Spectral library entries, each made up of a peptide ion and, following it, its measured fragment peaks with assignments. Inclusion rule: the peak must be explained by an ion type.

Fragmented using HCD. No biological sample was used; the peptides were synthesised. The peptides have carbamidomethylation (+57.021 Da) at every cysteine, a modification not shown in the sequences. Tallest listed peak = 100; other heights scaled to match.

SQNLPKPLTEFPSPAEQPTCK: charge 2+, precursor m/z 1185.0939
226.155	6	internal PK
307.143	2	y2+
330.141	4	b3+
443.223	6	b4+
505.246	10	y4+
616.267	2	y5-NH3+
633.304	4	y5+
668.380	2	b6+
762.334	2	y6+
930.433	3	y8+
963.984	9	y17++
1020.519	2	y18++
1077.527	2	y19++
1103.027	1	b20-H2O++
1108.600	4	b10+
1112.051	3	b20++
1114.520	6	y10+
1132.562	2	y20-H2O++
1176.080	100	p-H2O++
1255.676	3	b11+
1261.563	2	y11+
1439.733	2	b13+
1491.704	2	y13+
1701.839	5	y15+
1736.904	4	b16+
1864.931	3	b17+
1926.953	3	y17+
Reliability: confident, 99%

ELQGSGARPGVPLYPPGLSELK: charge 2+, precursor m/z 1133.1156
129.102	1	y1-H2O+
147.112	2	y1+
260.197	11	y2+
365.218	2	internal PPGL
371.228	1	y3-H2O+
389.239	2	y3+
452.250	2	internal PPGLS
476.271	8	y4+
515.245	1	b5+
581.296	5	internal PPGLSE
589.358	1	y5+
631.849	1	b13++
713.378	2	b14++
743.431	5	y7+
761.908	1	b15++
799.404	12	b8+
822.468	3	y8-H2O+
840.483	69	y8+
847.483	1	y16++
875.998	2	y17++
895.480	2	b18++
948.031	4	y19++
994.509	2	b20-H2O++
1003.533	8	y9+
1012.043	3	y20++
1024.550	1	a11+
1035.537	1	b11-NH3+
1051.045	1	b21-H2O++
1052.551	21	b11+
1060.066	9	b21++
1068.592	7	y21++
1124.112	61	p-H2O++
1124.614	100	p-NH3++
1213.686	14	y11+
1262.698	6	b13+
1397.756	5	a14+
1407.731	2	b14-H2O+
1425.750	51	b14+
1466.816	4	y14+
1522.805	2	b15+
1693.944	1	y16+
1789.952	2	b18+
1790.962	3	b18+ isotope
1877.985	1	y19-NH3+
Reliability: confident, 99%